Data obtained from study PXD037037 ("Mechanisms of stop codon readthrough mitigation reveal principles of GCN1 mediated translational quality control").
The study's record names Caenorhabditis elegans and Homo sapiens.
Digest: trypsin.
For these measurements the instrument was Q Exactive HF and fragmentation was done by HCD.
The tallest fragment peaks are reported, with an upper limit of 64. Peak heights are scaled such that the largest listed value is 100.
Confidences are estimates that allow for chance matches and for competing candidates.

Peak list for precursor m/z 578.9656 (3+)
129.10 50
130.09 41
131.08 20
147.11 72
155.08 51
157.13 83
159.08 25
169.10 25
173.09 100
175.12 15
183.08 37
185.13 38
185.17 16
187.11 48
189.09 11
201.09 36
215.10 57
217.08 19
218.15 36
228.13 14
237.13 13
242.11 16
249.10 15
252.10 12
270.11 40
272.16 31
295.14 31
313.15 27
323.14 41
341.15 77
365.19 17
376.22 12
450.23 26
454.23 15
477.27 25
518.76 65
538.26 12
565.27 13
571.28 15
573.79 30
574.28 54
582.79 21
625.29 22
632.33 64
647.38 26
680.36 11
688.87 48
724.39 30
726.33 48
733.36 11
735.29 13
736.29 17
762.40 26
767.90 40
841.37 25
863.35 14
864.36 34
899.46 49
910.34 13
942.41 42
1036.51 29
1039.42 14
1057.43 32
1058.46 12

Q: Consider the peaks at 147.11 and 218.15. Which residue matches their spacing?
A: A gap of 71.04 fits alanine (A), residue mass 71.04.

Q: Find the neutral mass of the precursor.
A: 1733.875 Da, obtained as 3 × (m/z − 1.00728).

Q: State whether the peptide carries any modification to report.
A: None.

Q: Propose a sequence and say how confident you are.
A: EASALVQHHDAVTGTAK
Assignment confidence: confident, 99%
Runners-up: none in contention

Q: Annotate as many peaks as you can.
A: y1-H2O+ = 129.10 | y1-NH3+ = 130.09 | internal AS-CO = 131.08 | y1+ = 147.11 | internal AL-CO = 157.13 | internal AS = 159.08 | a2+ = 173.09 | b2-H2O+ = 183.08 | internal AL = 185.13 | b2+ = 201.09 | y2+ = 218.15 | internal VQ = 228.13 | b3-H2O+ = 270.11 | internal SAL = 272.16 | b4-H2O+ = 341.15 | internal VQH = 365.19 | y4+ = 376.22 | y9++ = 450.23 | b5-H2O+ = 454.23 | y5+ = 477.27 | y10++ = 518.76 | b11-H2O++ = 571.28 | y11-H2O++ = 573.79 | y11-NH3++ = 574.28 | y11++ = 582.79 | y12++ = 632.33 | y7+ = 647.38 | y13-NH3++ = 680.36 | y13++ = 688.87 | y14++ = 724.39 | y8+ = 762.40 | y15++ = 767.90 | y9+ = 899.46 | y10+ = 1036.51

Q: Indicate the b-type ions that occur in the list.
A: b2.